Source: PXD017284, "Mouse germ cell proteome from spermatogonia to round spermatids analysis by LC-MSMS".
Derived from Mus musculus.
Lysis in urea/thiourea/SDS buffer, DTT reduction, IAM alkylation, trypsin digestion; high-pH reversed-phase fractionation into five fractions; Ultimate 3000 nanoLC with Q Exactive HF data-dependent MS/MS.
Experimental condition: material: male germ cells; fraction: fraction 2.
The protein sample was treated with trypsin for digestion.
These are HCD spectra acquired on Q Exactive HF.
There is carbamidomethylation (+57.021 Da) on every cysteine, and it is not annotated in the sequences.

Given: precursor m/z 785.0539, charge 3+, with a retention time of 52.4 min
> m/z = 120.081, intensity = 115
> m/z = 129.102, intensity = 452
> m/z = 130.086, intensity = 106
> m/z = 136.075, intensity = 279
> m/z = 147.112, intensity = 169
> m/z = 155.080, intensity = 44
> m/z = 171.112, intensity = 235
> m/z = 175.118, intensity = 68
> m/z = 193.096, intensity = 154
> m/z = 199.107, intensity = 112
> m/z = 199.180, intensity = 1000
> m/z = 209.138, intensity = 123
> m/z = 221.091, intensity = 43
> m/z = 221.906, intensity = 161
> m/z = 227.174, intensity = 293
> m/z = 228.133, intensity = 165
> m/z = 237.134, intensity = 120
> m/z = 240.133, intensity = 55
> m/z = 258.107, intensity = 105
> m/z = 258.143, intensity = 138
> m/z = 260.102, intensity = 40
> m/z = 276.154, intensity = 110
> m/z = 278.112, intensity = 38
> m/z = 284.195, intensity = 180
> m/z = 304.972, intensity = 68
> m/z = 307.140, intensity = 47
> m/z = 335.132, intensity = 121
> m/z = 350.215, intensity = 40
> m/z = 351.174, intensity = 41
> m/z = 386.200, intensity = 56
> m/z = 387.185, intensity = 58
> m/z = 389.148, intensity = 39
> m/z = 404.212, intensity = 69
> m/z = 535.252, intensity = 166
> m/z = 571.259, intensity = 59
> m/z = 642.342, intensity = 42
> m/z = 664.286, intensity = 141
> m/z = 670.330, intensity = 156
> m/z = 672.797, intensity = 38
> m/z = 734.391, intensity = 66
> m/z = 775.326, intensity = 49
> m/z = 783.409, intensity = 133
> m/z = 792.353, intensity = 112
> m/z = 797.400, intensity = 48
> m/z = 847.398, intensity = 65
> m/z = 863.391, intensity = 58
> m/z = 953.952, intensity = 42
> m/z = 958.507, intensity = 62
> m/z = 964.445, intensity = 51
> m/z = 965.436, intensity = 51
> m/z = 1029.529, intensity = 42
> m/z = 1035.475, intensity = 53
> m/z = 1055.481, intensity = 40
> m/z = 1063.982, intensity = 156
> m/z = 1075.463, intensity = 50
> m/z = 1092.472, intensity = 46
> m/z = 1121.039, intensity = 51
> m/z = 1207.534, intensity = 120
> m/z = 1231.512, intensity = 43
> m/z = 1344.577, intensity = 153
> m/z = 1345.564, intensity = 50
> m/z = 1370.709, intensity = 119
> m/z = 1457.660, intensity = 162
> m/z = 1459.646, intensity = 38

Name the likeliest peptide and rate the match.
  LLGYNVHVLHDQTAQEMQEK [confident, 99%]

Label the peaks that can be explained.
129.102 (y1-H2O); 130.086 (y1-NH3); 136.075 (imm. Y); 147.112 (y1); 171.112 (internal-LG); 193.096 (internal-GY-CO); 199.180 (a2); 209.138 (internal-VH-CO); 221.091 (internal-GY); 227.174 (b2); 237.134 (internal-VH); 258.107 (internal-QE); 258.143 (y2-H2O); 276.154 (y2); 278.112 (internal-YN); 284.195 (b3); 335.132 (internal-GYN); 350.215 (internal-HVL); 351.174 (internal-NVH); 386.200 (y3-H2O); 387.185 (y3-NH3); 389.148 (internal-QEM); 404.212 (y3); 535.252 (y4); 672.797 (y11++); 775.326 (y6-NH3); 792.353 (y6); 847.398 (y14++); 863.391 (y7); 953.952 (y16++); 1035.475 (y17++); 1055.481 (y18-NH3++); 1075.463 (y9-NH3); 1344.577 (y11); 1457.660 (y12)

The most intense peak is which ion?
It is a2 at m/z 199.180: the first 2 residues (LL), charge 1+, minus CO.

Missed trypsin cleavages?
No, none.

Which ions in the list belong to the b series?
b2 and b3.